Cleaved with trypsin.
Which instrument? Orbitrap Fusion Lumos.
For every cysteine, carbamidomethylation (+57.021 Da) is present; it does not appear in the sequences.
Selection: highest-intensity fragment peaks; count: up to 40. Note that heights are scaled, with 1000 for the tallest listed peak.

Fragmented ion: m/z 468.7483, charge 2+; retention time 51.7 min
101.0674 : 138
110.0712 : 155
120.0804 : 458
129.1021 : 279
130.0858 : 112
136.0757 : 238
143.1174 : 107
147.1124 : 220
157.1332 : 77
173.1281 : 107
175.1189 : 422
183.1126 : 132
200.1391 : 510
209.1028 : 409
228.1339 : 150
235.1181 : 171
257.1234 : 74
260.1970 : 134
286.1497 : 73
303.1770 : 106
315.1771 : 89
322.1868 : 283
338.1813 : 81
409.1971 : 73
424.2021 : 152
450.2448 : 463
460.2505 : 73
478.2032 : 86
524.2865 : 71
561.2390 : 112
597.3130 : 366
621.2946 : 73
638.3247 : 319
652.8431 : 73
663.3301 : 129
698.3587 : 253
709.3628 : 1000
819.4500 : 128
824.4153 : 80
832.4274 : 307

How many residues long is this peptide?
A total of 8 residues.

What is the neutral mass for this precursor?
Subtract 1.00728 from the m/z and multiply the result by 2: 935.482 Da.

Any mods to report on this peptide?
None to report.

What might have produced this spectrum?
NLANFTTR
ID confidence: 98%

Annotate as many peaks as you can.
120.0804	imm. F
175.1189	y1
200.1391	a2
228.1339	b2
524.2865	y4
621.2946	y5-17
638.3247	y5
709.3628	y6

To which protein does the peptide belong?
CFA20 domain-containing protein (g.34570, A0A1B6FGM5, Cuerna arida), residues 135 to 142.

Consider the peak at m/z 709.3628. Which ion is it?
That's y6 at m/z 709.3628, in other words the last 6 residues (ANFTTR), charge 1+.

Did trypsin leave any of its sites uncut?
Zero.

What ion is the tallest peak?
The peak at m/z 709.3628 is assigned to y6, which represents the last 6 residues (ANFTTR), charge 1+.